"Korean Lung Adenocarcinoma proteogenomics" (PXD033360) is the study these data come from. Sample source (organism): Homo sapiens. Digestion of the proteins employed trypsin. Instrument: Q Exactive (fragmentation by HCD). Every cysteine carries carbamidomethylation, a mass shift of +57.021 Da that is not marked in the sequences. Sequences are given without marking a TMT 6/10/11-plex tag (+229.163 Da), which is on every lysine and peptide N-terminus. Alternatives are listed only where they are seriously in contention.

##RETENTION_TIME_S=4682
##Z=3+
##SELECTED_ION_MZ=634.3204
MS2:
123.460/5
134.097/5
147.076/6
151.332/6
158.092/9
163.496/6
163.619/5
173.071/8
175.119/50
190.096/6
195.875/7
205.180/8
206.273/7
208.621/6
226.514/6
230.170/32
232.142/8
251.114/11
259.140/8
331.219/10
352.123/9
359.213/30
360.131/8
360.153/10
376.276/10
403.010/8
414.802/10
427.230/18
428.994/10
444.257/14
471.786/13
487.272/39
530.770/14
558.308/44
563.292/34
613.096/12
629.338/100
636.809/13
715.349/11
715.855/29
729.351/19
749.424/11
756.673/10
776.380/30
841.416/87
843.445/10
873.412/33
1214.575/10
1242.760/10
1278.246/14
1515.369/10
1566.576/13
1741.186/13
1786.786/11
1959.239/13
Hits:
  EQAW(+31.99)QRPDGQPATR (90%)
PTMs: dioxidation on W4
Precursor error: +0.2 ppm
Cleavages seen: 8 of 13
Protein: Basement membrane-specific heparan sulfate proteoglycan core protein (HSPG2, P98160)
Location: 1061-1074
Organism: Homo sapiens
Measured neutral mass: 1899.939 Da
Identified fragments: 629.338 (y6) | 841.416 (y8) | 175.119 (y1) | 558.308 (b3) | 487.272 (b2) | 563.292 (y10 2+) | 230.170 (cleaved tag) | 776.380 (b4) | 359.213 (b1) | 729.351 (b10 2+) | 427.230 (y4-NH3) | 530.770 (b6 2+) | 444.257 (y4) | 636.809 (b8 2+) | 331.219 (a1) | 158.092 (y1-NH3) | 259.140 (y2-NH3)